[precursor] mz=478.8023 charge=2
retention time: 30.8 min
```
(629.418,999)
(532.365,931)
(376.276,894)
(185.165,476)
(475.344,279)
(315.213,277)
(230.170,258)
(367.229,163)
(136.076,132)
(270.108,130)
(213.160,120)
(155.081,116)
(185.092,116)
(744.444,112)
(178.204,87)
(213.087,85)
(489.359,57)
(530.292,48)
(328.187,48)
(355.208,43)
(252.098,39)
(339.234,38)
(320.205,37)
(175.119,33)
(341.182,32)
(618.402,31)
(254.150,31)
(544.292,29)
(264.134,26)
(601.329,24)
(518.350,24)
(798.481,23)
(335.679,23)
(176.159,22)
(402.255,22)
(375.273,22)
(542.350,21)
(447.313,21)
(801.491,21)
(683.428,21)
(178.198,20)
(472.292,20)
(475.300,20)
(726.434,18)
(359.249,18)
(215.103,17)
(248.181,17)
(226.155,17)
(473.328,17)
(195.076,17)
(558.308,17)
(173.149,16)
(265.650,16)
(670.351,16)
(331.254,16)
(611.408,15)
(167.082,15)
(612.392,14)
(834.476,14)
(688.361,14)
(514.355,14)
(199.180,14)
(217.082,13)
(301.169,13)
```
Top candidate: LVDPGVK[TMT6plex], probability 0.98
PTMs: a TMT 6/10/11-plex tag on K7 | Elemental formula: C41[13C]4H78N9[15N]O12 | Calculated monoisotopic mass: 955.5905 Da | Intensity explained: 79% | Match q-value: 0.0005 | Order not shown by the fragments: L1-V2
Matched peaks:
mz,ion
376.276,y1
475.344,y2
532.365,y3
629.418,y4
315.213,y4++
744.444,y5
213.160,b2
328.187,b3
359.249,y1-NH3
514.355,y3-H2O
611.408,y4-H2O
612.392,y4-NH3
726.434,y5-H2O
185.165,a2
155.081,internal-PG
185.092,internal-DP-CO
213.087,internal-DP
215.103,internal-VD
254.150,internal-PGV
270.108,internal-DPG
230.170,whole tag

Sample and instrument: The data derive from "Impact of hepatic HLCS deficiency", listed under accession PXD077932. The sample originates from Mus musculus. Conditions of this sample: run type: fraction series; material: liver; genotype: Hlcs floxed; time: 24 h fasted; tmt mix: eGFP-injected control and iCre-injected Hlcs liver knockout; fraction: 16. Digestion: trypsin. Acquisition details: instrument Orbitrap Fusion Lumos, fragmentation HCD.